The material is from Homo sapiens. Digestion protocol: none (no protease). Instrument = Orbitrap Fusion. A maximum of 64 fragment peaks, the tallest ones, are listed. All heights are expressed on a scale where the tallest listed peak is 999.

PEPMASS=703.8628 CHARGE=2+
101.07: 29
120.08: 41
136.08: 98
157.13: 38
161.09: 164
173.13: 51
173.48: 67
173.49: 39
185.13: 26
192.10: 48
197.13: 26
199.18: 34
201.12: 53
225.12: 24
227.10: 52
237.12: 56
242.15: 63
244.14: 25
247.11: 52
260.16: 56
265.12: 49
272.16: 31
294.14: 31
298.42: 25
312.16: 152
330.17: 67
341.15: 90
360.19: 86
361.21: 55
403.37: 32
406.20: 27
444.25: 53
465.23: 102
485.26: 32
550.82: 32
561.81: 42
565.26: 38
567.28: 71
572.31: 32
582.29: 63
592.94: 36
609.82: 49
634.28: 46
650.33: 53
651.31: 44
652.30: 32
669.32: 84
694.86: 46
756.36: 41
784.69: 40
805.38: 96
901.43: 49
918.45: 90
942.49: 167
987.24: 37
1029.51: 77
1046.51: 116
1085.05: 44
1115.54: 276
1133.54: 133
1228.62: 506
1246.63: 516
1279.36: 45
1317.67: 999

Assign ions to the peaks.
y2 +AA 161.09
y4 +SL 361.21
y9 942.49
y10 +S 1029.51
b2 +YT 265.12
b4 +LS 465.23
b7 +PEN 805.38
b8 +L 918.45
b9 +Q 1046.51
b10 +S 1133.54
b11 +L 1246.63
b12 +A 1317.67
b2-H2O 247.11
b3-H2O 360.19
b8-NH3 901.43
b10-H2O 1115.54
b11-H2O 1228.62
a2 237.12
prec-H2O^2 694.86
internal LA-CO 157.13
internal LS-CO 173.13
internal LA 185.13
internal LS 201.12
internal PE 227.10
internal LQ 242.15
internal SLA 272.16
internal PEN 341.15
internal PENLQ 582.29
internal PENLQS 669.32
Imm-Q 101.07
Imm-Y 136.08

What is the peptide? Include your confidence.
YTLSPENLQSLAA 99%

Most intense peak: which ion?
m/z 1317.67 corresponds to b12, i.e. the first 12 residues (YTLSPENLQSLA), charge 1+.

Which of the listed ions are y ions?
y2, y4, y9 and y10.

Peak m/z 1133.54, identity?
The ion at m/z 1133.54 is b10, corresponding to the first 10 residues (YTLSPENLQS), charge 1+.

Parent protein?
E3 ubiquitin-protein ligase HECW2 (HECW2, Q9P2P5), residues 21 to 33.